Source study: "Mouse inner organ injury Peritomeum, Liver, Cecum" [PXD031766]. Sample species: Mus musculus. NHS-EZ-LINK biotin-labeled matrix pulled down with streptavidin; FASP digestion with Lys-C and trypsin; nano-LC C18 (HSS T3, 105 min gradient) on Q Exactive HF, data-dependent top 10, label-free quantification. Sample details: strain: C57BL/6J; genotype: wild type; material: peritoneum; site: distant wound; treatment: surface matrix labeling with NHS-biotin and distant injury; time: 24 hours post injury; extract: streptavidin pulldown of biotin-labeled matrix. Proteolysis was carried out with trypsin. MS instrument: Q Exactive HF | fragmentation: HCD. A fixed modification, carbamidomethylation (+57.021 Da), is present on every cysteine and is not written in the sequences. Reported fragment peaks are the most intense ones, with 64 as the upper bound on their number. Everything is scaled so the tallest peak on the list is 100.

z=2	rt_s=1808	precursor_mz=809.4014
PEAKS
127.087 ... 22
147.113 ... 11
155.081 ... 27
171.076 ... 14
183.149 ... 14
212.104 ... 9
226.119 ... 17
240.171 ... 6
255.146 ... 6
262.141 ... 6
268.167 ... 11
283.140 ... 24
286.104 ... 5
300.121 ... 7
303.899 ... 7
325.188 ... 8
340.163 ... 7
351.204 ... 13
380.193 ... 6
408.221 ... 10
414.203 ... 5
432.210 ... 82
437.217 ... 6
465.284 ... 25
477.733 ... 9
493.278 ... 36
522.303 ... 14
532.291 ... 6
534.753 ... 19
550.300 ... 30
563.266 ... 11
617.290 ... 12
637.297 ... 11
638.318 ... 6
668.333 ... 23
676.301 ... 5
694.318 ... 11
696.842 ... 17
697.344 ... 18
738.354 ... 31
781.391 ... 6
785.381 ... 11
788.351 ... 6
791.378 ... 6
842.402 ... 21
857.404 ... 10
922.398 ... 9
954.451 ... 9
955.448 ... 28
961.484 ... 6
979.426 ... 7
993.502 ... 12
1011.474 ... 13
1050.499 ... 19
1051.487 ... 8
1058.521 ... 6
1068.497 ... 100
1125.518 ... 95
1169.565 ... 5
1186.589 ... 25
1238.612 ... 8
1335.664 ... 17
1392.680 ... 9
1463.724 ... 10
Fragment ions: [(147.11, "y1 +K"), (262.14, "y2 +D"), (432.21, "y4 +P[Oxidation]G"), (617.29, "y6 +GQ"), (785.38, "y8 +PA"), (842.40, "y9 +G"), (955.45, "y10 +P[Oxidation]"), (1068.50, "y11 +P[Oxidation]"), (534.75, "y11++"), (1125.52, "y12 +G"), (563.27, "y12++"), (1238.61, "y13 +I"), (1335.66, "y14 +P"), (668.33, "y14++"), (1392.68, "y15 +G"), (696.84, "y15++"), (1463.72, "y16 +A"), (155.08, "b2 +GP"), (226.12, "b3 +A"), (283.14, "b4 +G"), (380.19, "b5 +P"), (493.28, "b6 +I"), (550.30, "b7 +G"), (1058.52, "b13"), (1186.59, "b14 +Q"), (414.20, "y4-H2O"), (532.29, "b7-H2O"), (1169.57, "b14-NH3"), (127.09, "a2"), (255.15, "a4"), (465.28, "a6"), (522.30, "a7"), (171.08, "GP[Oxidation] internal"), (268.17, "GPI internal"), (286.10, "P[Oxidation]GD internal"), (325.19, "GPIG internal"), (697.34, "y15++ isotope")]
Best hit: GPAGPIGP[Oxidation]P[Oxidation]GPAGQP[Oxidation]GDK
Confidence in the match: 0.75
Other contenders: anything else - 0.25